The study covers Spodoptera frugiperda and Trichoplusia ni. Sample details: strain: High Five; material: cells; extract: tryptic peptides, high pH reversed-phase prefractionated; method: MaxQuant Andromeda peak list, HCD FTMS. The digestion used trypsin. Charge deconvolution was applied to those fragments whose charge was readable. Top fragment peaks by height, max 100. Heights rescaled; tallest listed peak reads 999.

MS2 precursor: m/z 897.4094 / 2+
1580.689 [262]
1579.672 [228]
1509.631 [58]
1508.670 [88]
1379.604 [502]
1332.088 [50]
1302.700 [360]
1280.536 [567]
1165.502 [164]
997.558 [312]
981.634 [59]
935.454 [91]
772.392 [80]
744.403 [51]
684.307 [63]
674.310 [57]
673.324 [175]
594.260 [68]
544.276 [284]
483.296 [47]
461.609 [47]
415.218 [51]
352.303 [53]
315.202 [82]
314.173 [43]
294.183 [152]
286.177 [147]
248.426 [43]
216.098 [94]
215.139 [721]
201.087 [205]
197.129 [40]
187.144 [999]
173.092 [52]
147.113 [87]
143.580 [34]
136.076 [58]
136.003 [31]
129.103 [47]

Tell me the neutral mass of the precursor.
In daltons, 1792.804, from (m/z − 1.00728) × 2.

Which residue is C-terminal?
Lysine, symbol K.

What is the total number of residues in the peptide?
Its length is 15 residues.

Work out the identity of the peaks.
y1-H2O at 129.103 | Y immonium at 136.076 | y1 at 147.113 | int AE-CO at 173.092 | a2 at 187.144 | b2-H2O at 197.129 | int AE at 201.087 | b2 at 215.139 | b3 at 286.177 | y2 at 294.183 | int LAE at 314.173 | b4 at 415.218 | y4 at 544.276 | y5 at 673.324 | y6 at 772.392 | y7 at 935.454 | y9 at 1165.502 | y10 at 1280.536 | y11 at 1379.604 | y12 at 1508.670 | y13 at 1579.672

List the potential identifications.
TLAEVDDDYVESYFK
Confidence: 0.99

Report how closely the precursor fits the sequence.
Using the theoretical m/z of 897.4094, one obtains an error of 0.0 ppm.

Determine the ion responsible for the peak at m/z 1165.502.
m/z 1165.502 is labelled y9, which refers to the last 9 residues (DDYVESYFK), charge 1+.

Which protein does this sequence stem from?
3-hydroxyisobutyryl-CoA hydrolase, mitochondrial (SFRICE_007514, A0A2H1V310, Spodoptera frugiperda), residues 338 to 352; it is shared, with other genes numbering 2.